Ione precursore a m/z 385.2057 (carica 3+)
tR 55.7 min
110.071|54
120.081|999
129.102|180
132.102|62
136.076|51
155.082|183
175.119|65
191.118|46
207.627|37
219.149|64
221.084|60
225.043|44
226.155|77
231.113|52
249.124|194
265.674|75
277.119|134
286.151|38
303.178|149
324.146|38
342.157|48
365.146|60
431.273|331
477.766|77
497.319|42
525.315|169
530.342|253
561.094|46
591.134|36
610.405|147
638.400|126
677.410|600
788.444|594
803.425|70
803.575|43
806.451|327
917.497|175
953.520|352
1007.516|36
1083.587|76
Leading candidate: EAFEFVKQR
Match confidence: firm
Alternatives: none found
Mods: none
Chemical formula: C53H80N14O15
Precursor mass error: +2.2 ppm
Explained intensity: 67%
Bonds covered: 7 of 8
Observed mass: 1152.595 Da
Residues the ladder does not order: E1-A2
Fragment assignments:
* 120.081 = imm. F
* 175.119 = y1
* 207.627 = y3-NH3++
* 249.124 = int. FE-CO
* 265.674 = y4++
* 277.119 = int. FE
* 286.151 = y2-NH3
* 303.178 = y2
* 431.273 = y3
* 530.342 = y4
* 677.410 = y5
* 788.444 = y6-H2O
* 806.451 = y6
* 953.520 = y7

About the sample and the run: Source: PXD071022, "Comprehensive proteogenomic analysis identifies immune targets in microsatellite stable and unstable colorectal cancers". Species sampled: Homo sapiens. Sample conditions: material: primary tumor tissue (colon); clinical group: colorectal adenocarcinoma; extract: HLA class I peptides (W6/32 immunoprecipitation). Protease: none. Spectra from Orbitrap Ascend.